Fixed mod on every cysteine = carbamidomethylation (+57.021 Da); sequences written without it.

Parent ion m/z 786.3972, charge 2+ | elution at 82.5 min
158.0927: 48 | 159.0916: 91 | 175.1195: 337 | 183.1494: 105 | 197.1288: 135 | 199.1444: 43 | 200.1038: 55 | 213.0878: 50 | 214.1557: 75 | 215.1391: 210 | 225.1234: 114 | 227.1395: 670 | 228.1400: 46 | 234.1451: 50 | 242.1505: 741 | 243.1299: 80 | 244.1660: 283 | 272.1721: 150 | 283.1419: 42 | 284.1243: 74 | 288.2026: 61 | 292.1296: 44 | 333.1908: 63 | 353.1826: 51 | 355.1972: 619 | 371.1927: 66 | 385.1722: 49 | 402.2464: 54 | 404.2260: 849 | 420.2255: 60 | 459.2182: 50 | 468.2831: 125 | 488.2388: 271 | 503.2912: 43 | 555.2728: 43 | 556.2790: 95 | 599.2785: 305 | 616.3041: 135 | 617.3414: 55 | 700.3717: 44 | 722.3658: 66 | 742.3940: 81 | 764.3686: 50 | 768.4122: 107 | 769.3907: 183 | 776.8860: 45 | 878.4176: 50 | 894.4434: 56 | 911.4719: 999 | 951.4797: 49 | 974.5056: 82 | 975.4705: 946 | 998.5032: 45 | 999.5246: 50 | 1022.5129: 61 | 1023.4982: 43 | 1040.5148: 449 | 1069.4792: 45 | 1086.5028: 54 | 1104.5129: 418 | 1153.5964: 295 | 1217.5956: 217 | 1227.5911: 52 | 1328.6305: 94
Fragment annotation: 175.1195 is y1, 288.2026 is y2, 402.2464 is y3, 503.2912 is y4, 617.3414 is y5, 764.3686 is y6, 878.4176 is y7, 975.4705 is y8, 488.2388 is y8²⁺, 1104.5129 is y9, 1217.5956 is y10, 227.1395 is b2, 355.1972 is b3, 468.2831 is b4, 158.0927 is y1-NH3, 700.3717 is y6-CH4SO, 911.4719 is y8-CH4SO, 1040.5148 is y9-CH4SO, 1086.5028 is y9-H2O, 1153.5964 is y10-CH4SO, 1328.6305 is y11-NH3, 199.1444 is a2, 353.1826 is int QIE-H2O, 371.1927 is int QIE, 228.1400 is b2 isotope
Peptide candidates: {"[Acetyl]-ALQIEPNM[Oxidation]NTNIR": "very high, 99%"}
Mods: acetylation on the N-terminus and oxidation on M8; Backbone bonds with an ion: 11 of 12; Protein: Uncharacterized protein (A0A8R1WGR5); Observed mass: 1570.780 Da; Order not fixed by the main ion series: A1-L2

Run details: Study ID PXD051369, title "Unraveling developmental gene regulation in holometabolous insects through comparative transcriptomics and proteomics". Sampled organism(s): Bombyx mori. For digestion, trypsin was used. Measured on Orbitrap Exploris 480 (HCD).